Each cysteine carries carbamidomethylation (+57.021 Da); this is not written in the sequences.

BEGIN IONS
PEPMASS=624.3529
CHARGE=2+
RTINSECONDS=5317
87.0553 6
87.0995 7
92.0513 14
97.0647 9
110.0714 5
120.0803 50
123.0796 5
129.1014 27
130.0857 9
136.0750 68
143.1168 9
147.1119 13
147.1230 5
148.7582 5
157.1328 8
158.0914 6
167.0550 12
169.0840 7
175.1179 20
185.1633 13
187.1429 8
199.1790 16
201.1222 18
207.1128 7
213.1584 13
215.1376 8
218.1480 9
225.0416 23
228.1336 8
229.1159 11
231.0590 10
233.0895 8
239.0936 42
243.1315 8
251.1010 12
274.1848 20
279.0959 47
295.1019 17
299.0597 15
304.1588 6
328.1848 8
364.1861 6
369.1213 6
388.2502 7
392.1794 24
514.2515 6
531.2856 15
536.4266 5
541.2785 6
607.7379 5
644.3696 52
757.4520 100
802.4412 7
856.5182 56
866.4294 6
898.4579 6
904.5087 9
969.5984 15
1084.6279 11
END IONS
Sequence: YDIVLIQEVR
Assignment confidence: confident
Modified residues: none
Monoisotopic mass: 1246.6921 Da
Precursor mass error: -0.7 ppm
Bond coverage: 8 of 9
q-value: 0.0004
Measured neutral mass: 1246.691 Da
Stretches of unproven order: Q7-E8
Interpreted peaks:
175.1179	y1
274.1848	y2
531.2856	y4
644.3696	y5
757.4520	y6
856.5182	y7
969.5984	y8
1084.6279	y9
279.0959	b2
392.1794	b3
158.0914	y1-NH3
251.1010	a2
364.1861	a3
185.1633	int IV-CO
201.1222	int DI-CO
213.1584	int IV
229.1159	int DI
328.1848	int DIV
136.0750	imm. Y

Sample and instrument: Conditions of this sample: organism: bacterioplankton community (unclassified bacteria); material: seawater, 0.2-3 µm filter fraction (free-living bacteria); setting: coastal North Sea, 1 m depth, spring phytoplankton bloom; time: sampling day 7; time of day: 9 pm (late); fraction: gel slice 19. Proteolysis: trypsin. Measured on Q Exactive (HCD).